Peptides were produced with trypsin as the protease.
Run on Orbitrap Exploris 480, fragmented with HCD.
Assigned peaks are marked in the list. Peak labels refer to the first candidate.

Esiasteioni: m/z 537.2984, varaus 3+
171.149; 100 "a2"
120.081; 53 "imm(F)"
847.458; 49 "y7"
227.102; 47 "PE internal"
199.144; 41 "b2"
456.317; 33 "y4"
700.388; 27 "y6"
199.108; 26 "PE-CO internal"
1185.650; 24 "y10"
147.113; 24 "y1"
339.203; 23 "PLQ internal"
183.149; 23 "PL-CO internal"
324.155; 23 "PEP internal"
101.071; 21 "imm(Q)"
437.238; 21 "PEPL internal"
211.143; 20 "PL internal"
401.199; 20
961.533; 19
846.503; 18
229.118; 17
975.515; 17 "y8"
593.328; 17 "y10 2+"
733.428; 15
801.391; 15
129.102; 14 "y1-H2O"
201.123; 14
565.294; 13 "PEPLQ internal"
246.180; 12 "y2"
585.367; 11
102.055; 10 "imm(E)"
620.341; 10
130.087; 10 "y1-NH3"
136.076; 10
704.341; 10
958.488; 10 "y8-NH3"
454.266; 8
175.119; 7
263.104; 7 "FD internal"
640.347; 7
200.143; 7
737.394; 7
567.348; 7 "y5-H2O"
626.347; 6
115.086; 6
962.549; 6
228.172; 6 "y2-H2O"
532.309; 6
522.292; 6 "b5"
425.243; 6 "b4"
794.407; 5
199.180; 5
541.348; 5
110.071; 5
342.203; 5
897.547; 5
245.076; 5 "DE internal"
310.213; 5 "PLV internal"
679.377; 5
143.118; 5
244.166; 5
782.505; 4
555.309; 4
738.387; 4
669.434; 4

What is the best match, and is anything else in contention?
VVPEPLQFDEPLVK
Match confidence: 0.99

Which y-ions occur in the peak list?
y1, y2, y4, y6, y7, y8 and y10.

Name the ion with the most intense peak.
m/z 171.149 represents a2, namely the first 2 residues (VV), charge 1+, minus CO.